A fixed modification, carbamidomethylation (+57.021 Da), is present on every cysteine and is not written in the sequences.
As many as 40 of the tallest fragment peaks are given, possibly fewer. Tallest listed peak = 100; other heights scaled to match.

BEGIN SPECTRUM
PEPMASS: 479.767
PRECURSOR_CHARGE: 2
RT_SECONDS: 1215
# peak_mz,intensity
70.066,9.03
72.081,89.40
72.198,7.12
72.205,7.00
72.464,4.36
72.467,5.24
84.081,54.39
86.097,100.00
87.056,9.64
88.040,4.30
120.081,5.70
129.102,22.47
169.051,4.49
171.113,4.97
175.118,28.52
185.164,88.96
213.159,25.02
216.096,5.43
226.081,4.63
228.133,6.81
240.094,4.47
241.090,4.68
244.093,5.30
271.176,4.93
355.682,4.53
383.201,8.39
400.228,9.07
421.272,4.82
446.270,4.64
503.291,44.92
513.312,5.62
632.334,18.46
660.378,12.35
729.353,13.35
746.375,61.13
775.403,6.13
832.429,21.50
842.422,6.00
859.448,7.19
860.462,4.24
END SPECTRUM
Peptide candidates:
  VLNEGGTIR (secure)
Mods: none | Share of listed intensity explained: 69% | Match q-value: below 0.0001 | From protein: Aspartyl/glutamyl-tRNA(Asn/Gln) amidotransferase subunit B (gatB, A0A0K2GFU3) | Residues: 236-244 | Organism: Nitrospira moscoviensis | Residues whose order the peaks leave open: V1-L2, G6-I8
Explained peaks: Imm-V = 72.081 | Imm-L/I = 86.097 | Imm-N = 87.056 | y1+ = 175.118 | a2+ = 185.164 | b2+ = 213.159 | int. GGT = 216.096 | int. NE-H2O = 226.081 | int. LN = 228.133 | int. NE = 244.093 | y2-NH3+ = 271.176 | y4+ = 446.270 | y5+ = 503.291 | y6+ = 632.334 | y7-NH3+ = 729.353 | y7+ = 746.375
Likely also present: KGDFLPQR (2+, m/z 480.77): y3+ = 400.228 | y4+ = 513.312 | y5+ = 660.378 | y6+ = 775.403 | y7+ = 832.429

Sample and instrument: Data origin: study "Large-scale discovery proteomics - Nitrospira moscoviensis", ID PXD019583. Species sampled: Nitrospira moscoviensis. The sample: run type: fraction series; strain: M-1; genome: NZ_CP011801.1; material: cells; medium: NOB mineral salts medium with nitrite; setting: membrane bioreactor, steady state; extract: soluble protein fraction, high pH reversed-phase fractionated; fraction: high pH fraction 8. Protein cleavage by trypsin. The data come from Q Exactive.